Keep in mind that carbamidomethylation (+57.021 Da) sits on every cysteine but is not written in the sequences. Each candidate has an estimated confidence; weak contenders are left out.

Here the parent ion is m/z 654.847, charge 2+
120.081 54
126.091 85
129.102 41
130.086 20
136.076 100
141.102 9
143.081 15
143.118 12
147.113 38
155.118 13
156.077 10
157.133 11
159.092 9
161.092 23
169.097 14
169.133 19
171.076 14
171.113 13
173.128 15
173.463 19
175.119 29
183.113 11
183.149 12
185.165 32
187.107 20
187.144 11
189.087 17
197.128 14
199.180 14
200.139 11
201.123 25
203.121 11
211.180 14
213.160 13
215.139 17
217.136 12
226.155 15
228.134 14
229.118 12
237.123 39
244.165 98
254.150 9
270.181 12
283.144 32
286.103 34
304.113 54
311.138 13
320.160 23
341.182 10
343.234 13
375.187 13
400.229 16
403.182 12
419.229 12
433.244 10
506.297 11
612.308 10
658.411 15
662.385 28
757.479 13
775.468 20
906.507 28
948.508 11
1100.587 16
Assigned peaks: 136.076 Y immonium | 244.165 y(2) | 304.113 b(3) | 129.102 y(1)-H2O | 147.113 y(1) | 286.103 b(3)-H2O | 662.385 y(6) | 906.507 y(8) | 161.092 a(2) | 320.160 internal GVY | 130.086 y(1)-NH3 | 775.468 y(7) | 189.087 b(2) | 226.155 y(2)-H2O | 171.076 b(2)-H2O | 375.187 a(4) | 343.234 y(3) | 419.229 internal GVYV | 270.181 internal LGV | 403.182 b(4) | 506.297 y(4) | 433.244 internal LGVY
Rank 1: TSDVMLGVYVPK
Probability: 99%
Modified residues: none; Intensity explained: 46%; Bond coverage: 9 of 11; Precursor neutral mass: 1307.679 Da; Order not fixed by the main ion series: T1-S2, G7-V8

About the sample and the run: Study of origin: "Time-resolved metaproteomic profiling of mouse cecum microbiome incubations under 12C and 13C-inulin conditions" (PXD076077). The digestion used trypsin. Note that the data were acquired on Orbitrap Fusion with HCD fragmentation.